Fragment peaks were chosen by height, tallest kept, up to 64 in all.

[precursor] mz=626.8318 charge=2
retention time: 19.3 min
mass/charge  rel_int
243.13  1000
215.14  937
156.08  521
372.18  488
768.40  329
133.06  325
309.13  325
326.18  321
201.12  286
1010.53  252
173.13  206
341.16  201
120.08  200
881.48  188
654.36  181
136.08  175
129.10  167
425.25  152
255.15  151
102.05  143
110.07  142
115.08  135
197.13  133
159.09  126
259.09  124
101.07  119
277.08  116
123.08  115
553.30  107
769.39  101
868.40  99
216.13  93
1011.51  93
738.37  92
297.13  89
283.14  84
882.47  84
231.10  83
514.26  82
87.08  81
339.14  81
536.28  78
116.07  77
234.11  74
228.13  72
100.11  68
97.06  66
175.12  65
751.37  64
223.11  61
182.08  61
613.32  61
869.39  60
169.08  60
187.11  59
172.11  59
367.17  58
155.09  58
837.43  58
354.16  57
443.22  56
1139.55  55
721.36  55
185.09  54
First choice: IEELNTQVAVH, very high, 99%
Mods: none | Chemical formula: C54H89N15O19 | Theoretical neutral mass: 1251.6459 Da | Error: +2.5 ppm | Intensity explained: 54% | Bond coverage: 10 of 10 | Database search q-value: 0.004 | Source protein: Keratin, type I cytoskeletal 19 (Krt19, P19001) | Neutral mass: 1251.649 Da | Termini: one end was not made by the enzyme
Labelled peaks:
243.13: b2+
215.14: a2+
156.08: y1+
372.18: b3+
768.40: y7+
326.18: y3+
1010.53: y9+
881.48: y8+
654.36: y6+
425.25: y4+
255.15: y2+
102.05: imm. E
110.07: imm. H
259.09: int(EE)
553.30: y5+
231.10: int(EE-CO)
536.28: y5-NH3+
228.13: int(LN)
751.37: y7-NH3+
443.22: int(NTQV)
1139.55: y10+

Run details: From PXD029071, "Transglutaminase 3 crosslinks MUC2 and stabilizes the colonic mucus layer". Species: Mus musculus. The study asks whether transglutaminase 3 (TGM3) cross-links the MUC2 mucin and stabilizes the colonic mucus layer. Colonic mucus from wild-type and Tgm3 knockout mice was separated by composite agarose-PAGE, and MUC2 bands were excised and analysed by LC-MS/MS to characterise the mucin. Sample details: strain: C57BL/6N; material: colonic mucus, MUC2 gel band; genotype: wild type. Protease: trypsin. Data acquired on Q Exactive HF.